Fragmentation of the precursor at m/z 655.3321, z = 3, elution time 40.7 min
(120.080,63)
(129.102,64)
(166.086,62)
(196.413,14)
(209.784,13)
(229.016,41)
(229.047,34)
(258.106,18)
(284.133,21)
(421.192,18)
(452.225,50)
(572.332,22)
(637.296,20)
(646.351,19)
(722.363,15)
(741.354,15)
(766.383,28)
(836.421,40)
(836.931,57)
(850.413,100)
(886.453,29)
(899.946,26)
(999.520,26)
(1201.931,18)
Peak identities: 166.086 (y1), 999.520 (y9), 452.225 (b4), 836.421 (b8), 766.383 (b14^2+), 850.413 (b16^2+), 899.946 (b17^2+), 120.080 (imm. F)
Match: KEGHPVTSEPSRPEPAVF [0.90]
PTMs: none
Elemental formula: C87H134N24O28
Theoretical neutral mass: 1962.9799 Da
Organism: Homo sapiens
Precursor neutral mass: 1962.974 Da
Order not shown by the fragments: K1-H4, P5-S8, P10-E14, P15-A16

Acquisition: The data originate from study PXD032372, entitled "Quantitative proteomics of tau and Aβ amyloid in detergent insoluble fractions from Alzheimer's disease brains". The sample was sourced from Homo sapiens. Peptides were produced with Lys-N as the protease. Peptides were fragmented with HCD and the spectra were recorded on Orbitrap Eclipse.